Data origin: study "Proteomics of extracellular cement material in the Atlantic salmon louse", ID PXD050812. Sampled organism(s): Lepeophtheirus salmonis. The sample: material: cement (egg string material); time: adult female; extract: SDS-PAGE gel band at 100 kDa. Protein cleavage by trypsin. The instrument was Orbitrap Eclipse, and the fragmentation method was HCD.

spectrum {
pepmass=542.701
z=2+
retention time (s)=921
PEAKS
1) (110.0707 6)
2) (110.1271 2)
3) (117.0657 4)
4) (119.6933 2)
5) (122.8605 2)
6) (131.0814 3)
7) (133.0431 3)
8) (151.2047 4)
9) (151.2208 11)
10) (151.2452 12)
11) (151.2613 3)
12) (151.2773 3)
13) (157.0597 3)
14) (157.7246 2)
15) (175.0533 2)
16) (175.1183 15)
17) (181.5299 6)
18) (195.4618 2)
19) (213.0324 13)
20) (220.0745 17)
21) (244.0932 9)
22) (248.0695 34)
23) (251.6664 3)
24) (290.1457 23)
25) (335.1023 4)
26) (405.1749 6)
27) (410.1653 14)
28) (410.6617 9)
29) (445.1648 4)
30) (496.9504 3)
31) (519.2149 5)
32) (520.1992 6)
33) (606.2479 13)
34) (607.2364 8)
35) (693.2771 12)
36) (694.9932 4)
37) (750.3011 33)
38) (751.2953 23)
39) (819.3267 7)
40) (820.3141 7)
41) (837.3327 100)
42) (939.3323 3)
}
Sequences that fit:
1. SC(+57.02)SGSSNDDR (0.99)
Mods: carbamidomethylation on C2; Elemental formula: C37H61N15O21S; Backbone bonds with an ion: 8 of 9; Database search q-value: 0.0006; Residues the ladder does not order: S1-C2
Fragment assignments:
mz,ion
133.0431,immonium C(cam)
175.1183,y(1)
220.0745,a(2)
248.0695,b(2)
290.1457,y(2)
335.1023,b(3)
405.1749,y(3)
410.1653,y(8)-H2O^2
519.2149,y(4)
606.2479,y(5)
693.2771,y(6)
750.3011,y(7)
819.3267,y(8)-H2O
820.3141,y(8)-NH3
837.3327,y(8)